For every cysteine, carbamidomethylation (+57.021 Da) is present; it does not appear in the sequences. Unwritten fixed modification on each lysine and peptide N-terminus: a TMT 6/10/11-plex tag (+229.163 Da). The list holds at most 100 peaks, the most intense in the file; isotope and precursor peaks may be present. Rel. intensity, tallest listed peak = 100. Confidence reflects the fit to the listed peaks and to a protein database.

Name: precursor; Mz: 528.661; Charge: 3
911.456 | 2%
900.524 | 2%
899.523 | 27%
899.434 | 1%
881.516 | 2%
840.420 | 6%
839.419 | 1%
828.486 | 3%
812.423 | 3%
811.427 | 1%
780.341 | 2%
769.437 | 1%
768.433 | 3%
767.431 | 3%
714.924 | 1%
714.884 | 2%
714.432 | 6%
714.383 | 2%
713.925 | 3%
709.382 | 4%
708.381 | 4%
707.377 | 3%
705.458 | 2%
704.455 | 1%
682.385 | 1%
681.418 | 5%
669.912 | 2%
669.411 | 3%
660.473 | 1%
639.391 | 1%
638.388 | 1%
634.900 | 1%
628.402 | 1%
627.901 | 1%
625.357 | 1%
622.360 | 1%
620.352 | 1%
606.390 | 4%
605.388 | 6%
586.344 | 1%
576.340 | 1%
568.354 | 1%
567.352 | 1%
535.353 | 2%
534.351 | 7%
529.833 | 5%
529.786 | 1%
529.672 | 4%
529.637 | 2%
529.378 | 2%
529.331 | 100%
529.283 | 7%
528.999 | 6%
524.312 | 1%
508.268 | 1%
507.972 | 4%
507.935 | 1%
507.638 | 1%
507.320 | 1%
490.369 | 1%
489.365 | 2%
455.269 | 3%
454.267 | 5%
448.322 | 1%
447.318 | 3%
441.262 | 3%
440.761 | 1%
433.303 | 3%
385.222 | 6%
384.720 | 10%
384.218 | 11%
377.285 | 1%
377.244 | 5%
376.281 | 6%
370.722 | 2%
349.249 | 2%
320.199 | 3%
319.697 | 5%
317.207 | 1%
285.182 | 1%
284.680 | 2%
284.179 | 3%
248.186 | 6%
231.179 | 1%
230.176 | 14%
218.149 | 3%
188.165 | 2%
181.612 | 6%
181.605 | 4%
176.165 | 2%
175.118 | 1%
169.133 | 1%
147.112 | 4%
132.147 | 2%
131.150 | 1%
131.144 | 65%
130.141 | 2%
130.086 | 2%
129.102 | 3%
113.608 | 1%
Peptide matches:
#1 SHLAELVASAK (very high, 99%)
PTMs: only the fixed ones; Formula: C65[13C]8H124N16[15N]2O20; Calculated monoisotopic mass: 1582.9448 Da; Explained intensity: 34%; Bonds covered: 10 of 10; Organism: Escherichia coli
Peak identities:
m/z 130.14: tag reporter
m/z 131.14: tag reporter
m/z 131.15: tag reporter
m/z 132.15: tag reporter isotope
m/z 284.18: b3++
m/z 284.68: b3++ isotope
m/z 285.18: b3++ 2nd isotope
m/z 317.21: b1
m/z 319.70: b4++
m/z 320.20: b4++ isotope
m/z 376.28: y1
m/z 377.29: y1 isotope
m/z 384.22: b5++
m/z 384.72: b5++ isotope
m/z 385.22: b5++ 2nd isotope
m/z 440.76: b6++
m/z 447.32: y2
m/z 448.32: y2 isotope
m/z 454.27: b2
m/z 455.27: b2 isotope
m/z 534.35: y3
m/z 535.35: y3 isotope
m/z 567.35: b3
m/z 605.39: y4
m/z 606.39: y4 isotope
m/z 638.39: b4
m/z 704.46: y5
m/z 767.43: b5

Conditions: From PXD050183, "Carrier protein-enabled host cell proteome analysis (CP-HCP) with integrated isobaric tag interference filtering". Species sampled: Escherichia coli. Conditions of this sample: strain: DH5-alpha; material: cell lysate digest; medium: LB broth. Proteolysis was carried out with trypsin. Mass spectrometer Orbitrap Fusion, fragmentation HCD.